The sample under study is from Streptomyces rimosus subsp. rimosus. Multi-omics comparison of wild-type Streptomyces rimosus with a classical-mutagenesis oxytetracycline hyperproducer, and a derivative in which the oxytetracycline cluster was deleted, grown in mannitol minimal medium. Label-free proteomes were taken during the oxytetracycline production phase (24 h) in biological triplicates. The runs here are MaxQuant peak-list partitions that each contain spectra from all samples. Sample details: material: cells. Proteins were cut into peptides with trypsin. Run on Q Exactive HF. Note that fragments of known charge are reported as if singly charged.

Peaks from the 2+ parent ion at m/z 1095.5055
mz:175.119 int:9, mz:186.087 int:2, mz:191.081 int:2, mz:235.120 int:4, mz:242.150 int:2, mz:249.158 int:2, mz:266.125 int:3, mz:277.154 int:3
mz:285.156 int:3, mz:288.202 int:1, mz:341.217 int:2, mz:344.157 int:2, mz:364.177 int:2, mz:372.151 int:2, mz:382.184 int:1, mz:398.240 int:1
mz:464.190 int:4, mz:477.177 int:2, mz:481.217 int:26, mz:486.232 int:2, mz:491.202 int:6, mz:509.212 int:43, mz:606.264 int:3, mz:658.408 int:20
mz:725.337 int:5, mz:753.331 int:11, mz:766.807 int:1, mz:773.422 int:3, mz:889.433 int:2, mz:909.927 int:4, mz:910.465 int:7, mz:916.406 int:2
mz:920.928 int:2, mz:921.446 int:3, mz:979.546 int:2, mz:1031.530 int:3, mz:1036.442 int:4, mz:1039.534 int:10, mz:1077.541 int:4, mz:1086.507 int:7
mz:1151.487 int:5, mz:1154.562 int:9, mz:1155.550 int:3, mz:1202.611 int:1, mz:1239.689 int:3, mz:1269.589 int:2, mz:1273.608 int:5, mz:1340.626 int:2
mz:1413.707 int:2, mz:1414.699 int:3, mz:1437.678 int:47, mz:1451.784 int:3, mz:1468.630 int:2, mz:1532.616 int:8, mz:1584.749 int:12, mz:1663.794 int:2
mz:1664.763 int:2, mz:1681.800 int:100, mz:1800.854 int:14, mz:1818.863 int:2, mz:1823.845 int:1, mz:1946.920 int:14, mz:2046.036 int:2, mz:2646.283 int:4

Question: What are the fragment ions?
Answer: 175.119 y1; 288.202 y2; 658.408 y5; 1039.534 y8; 1154.562 y9; 1269.589 y10; 1340.626 y11; 1437.678 y12; 1584.749 y13; 1681.800 y14; 1818.863 y15; 909.927 y15(2+); 1946.920 y17; 372.151 b5; 509.212 b6; 606.264 b7; 753.331 b8; 1036.442 b11; 1151.487 b12; 1532.616 b15; 766.807 b15(2+); 1663.794 y14-H2O; 1664.763 y14-NH3; 1800.854 y15-H2O; 491.202 b6-H2O; 344.157 a5; 481.217 a6; 725.337 a8; 1086.507 p-H2O(2+); 235.120 internal HP; 266.125 internal GAH; 486.232 internal DWAL

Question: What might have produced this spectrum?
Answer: GADGAHPFPADDEHDWALIR - almost certain